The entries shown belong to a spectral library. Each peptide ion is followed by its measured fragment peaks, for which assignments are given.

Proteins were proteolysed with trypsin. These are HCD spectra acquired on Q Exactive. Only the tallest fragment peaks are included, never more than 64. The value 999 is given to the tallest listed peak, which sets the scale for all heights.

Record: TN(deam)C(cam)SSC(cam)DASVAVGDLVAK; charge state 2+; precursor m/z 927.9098
129.10[391] y1-H2O
147.11[170] y1
157.13[143]
175.12[301]
185.13[165]
200.10[258]
218.15[331] y2
226.12[149]
228.17[311]
244.16[713]
254.11[134]
256.16[193]
271.14[374]
297.15[168]
325.15[385]
342.18[331]
377.11[377] b3
396.19[273]
400.25[139]
413.21[233]
430.30[210] y4
524.24[185]
541.27[171]
560.31[156]
595.28[287]
602.35[745] y6
612.31[143]
643.35[162]
659.35[260]
688.37[149]
701.42[312] y7
772.46[639] y8
796.37[157]
815.44[170]
821.44[236]
826.23[145] b7
869.90[890]
871.53[149] y9
874.46[147]
898.50[135]
918.49[397]
919.45[177]
958.55[372] y10
959.57[137]
983.52[177]
985.53[349]
1003.52[160]
1021.58[335]
1029.60[246] y11
1056.56[633]
1065.35[144] b10-H2O
1144.62[294] y12
1153.59[133]
1155.64[205]
1242.67[532]
1304.64[257] y13
1313.70[467]
1391.68[279] y14
1441.76[265]
1478.71[397] y15
1502.75[914]
1503.76[999]
1512.79[201]
1598.79[178]
Estimated confidence: 98%

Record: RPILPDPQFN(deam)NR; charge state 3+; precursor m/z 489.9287
110.07[47]
115.09[179]
120.08[141] imm F
129.10[99]
131.08[44]
136.08[66]
157.13[102]
158.09[47] y1-NH3
159.08[66]
175.12[287] y1
201.12[109]
213.09[230] internal PD
216.10[62]
226.12[230] internal PQ
230.08[87] internal N(deam)N
235.11[51]
246.16[83]
289.16[622] y2
301.12[63]
303.18[74]
367.24[126] b3
369.70[46]
373.18[56] internal PQF
375.20[62]
377.15[87]
380.17[197] y6-NH3 2+
388.14[45]
388.69[355] y6 2+
390.21[999]
404.19[177] y3
452.33[121] a4
462.23[252]
468.24[110]
477.24[186]
480.33[429] b4
481.71[44]
503.29[249]
504.30[47]
519.79[117]
520.78[51]
533.79[157]
550.24[74]
551.26[501] y4
568.30[268]
575.31[85]
577.30[148]
603.82[64]
618.32[178]
620.42[45]
625.31[93]
662.29[96] y5-NH3
663.32[80]
675.38[55] b6-NH3
679.31[128] y5
692.41[900] b6
732.35[140]
750.36[46]
776.36[144] y6
789.46[48] b7
795.42[88]
809.43[51]
878.41[77]
917.51[58] b8
953.48[71]
Estimated confidence: 95%